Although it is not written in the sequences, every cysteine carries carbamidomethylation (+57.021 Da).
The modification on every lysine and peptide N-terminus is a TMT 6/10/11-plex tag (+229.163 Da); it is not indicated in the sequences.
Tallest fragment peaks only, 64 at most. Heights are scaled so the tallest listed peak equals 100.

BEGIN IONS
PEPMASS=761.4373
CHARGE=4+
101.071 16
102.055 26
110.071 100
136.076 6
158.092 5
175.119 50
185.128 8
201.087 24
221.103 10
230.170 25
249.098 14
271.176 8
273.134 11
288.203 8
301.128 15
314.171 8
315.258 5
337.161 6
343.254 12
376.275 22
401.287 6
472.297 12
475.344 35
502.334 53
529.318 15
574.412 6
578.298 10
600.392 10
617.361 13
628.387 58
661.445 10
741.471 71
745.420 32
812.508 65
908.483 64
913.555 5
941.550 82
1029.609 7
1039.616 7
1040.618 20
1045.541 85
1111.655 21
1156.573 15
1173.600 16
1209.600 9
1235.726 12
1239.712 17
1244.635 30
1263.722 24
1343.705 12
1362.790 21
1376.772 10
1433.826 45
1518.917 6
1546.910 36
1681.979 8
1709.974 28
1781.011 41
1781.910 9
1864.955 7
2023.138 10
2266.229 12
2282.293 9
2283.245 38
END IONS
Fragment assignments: {"Imm-E": 102.055, "Imm-H": 110.071, "Imm-Y": 136.076, "intact tag": 230.170, "internal-ALE": 314.171, "y1": 376.275, "y2": 475.344, "y3": 574.412, "y4": 661.445, "b5": 1029.609, "a7": 1235.726, "b7": 1263.722, "b8": 1362.790, "b9": 1433.826, "a10": 1518.917, "b10": 1546.910, "a11": 1681.979, "b11": 1709.974, "b12": 1781.011, "b14": 2023.138}
ID: VNDKNPHVALYALEVMESVVK, probability 99%
Modifications: only the fixed ones
Elemental formula: C129[13C]12H231N30[15N]3O38S
Calculated monoisotopic mass: 3041.7192 Da
Mass error: +0.3 ppm
Bond coverage: 12 of 20
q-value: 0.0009
From protein: Hepatocyte growth factor-regulated tyrosine kinase substrate (HGS, O14964)

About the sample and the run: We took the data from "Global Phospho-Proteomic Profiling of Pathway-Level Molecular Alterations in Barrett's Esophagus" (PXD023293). Organism(s): Homo sapiens. Conditions of this sample: material: esophageal biopsy; multiplexed: Barrett's esophagus, paired adjacent normal and non-Barrett's control biopsies. The sample was digested using trypsin. Mass spectrometer used: Q Exactive HF-X. Where isotope peaks gave a fragment's charge, it was converted to its singly charged m/z.